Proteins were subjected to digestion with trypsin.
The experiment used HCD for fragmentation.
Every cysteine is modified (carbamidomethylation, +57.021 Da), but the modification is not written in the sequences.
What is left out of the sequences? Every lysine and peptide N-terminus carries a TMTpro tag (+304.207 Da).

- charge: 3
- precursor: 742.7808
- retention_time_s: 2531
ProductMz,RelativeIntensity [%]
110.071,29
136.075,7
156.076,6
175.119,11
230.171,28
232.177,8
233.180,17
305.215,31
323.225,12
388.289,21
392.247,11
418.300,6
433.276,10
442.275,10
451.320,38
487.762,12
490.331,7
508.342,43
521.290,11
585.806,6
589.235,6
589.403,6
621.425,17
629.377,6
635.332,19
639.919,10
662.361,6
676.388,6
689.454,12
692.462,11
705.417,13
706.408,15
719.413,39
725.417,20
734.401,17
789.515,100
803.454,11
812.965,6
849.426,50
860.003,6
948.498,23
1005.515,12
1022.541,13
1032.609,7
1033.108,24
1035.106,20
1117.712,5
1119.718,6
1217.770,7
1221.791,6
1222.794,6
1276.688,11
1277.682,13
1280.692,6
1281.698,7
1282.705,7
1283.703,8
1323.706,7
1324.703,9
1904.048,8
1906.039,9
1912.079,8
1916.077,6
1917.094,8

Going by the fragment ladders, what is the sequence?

The precursor is at m/z 742.7808, its charge is 3+, and its neutral mass is 2225.321 Da.

y series | from C-terminus | start H2O + H+ (19.018):
y1 451.320: +432.302 = K(+304.21)
y2 508.342: +57.022 = G
y3 621.425: +113.083 = L/I
y4 692.462: +71.037 = A
y5 789.515: +97.053 = P
The gap from the last y ion to the whole peptide (MH+) is 1436.81, which corresponds to a gap, not read here

The b ladder begins at 1.007 (a proton) and is read from the N-terminus:
b1 392.247: +391.240 = S with the terminal +304.21
b2 521.290: +129.043 = E
b3 635.332: +114.042 = N
b4 734.401: +99.069 = V
b5 849.426: +115.025 = D
b6 948.498: +99.072 = V
b7 1005.515: +57.017 = G

Across the two ladders, b 1005.515 to the complement of y 789.515: 432.31 = K(+304.21)

Calculated mass 2225.320 Da; matched peptide SENVDVGKPALGK. The ladders do not distinguish L from I.

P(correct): 99%
Fragment matches: 451.32 is y1, 508.34 is y2, 621.43 is y3, 692.46 is y4, 789.52 is y5, 639.92 is y7^2, 689.45 is y8^2, 392.25 is b1, 521.29 is b2, 635.33 is b3, 734.40 is b4, 849.43 is b5, 948.50 is b6, 1005.52 is b7, 719.41 is b8^2, 803.45 is b10^2, 860.00 is b11^2, 490.33 is y2-H2O, 706.41 is a4, 589.40 is int. VGK, 305.22 is tag ion